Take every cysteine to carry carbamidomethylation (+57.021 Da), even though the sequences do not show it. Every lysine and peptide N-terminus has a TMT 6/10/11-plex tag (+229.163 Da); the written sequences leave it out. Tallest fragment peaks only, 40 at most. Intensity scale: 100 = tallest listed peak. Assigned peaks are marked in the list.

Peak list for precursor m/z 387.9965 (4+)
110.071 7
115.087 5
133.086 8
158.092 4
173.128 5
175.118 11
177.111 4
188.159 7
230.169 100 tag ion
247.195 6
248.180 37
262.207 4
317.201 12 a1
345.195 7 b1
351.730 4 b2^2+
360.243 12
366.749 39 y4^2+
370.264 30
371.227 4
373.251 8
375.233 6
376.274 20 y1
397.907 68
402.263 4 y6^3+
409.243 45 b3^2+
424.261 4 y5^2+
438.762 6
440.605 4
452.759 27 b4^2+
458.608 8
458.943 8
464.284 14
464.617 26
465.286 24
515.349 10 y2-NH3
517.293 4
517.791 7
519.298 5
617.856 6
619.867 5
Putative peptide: DKDSIRK (almost certain, 99%)
Theoretical neutral mass: 1547.9604 Da; Mass error: -2.2 ppm; Explained intensity: 44%; Bond coverage: 5 of 6; Source protein: NADH dehydrogenase [ubiquinone] 1 alpha subcomplex subunit 9, mitochondrial (Ndufa9, Q9DC69); Observed mass: 1547.957 Da; Residues the ladder does not order: I5-R6

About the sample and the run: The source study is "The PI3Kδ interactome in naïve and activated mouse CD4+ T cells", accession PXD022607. The sample is from Mus musculus. Experimental condition: material: CD4+ T cell blasts; extract: streptavidin affinity purification; mixed: p110δ-AviTag vs control pull-down, unstimulated vs TCR-stimulated. Digestion was done with trypsin. Instrument: Q Exactive Plus; fragmentation: HCD.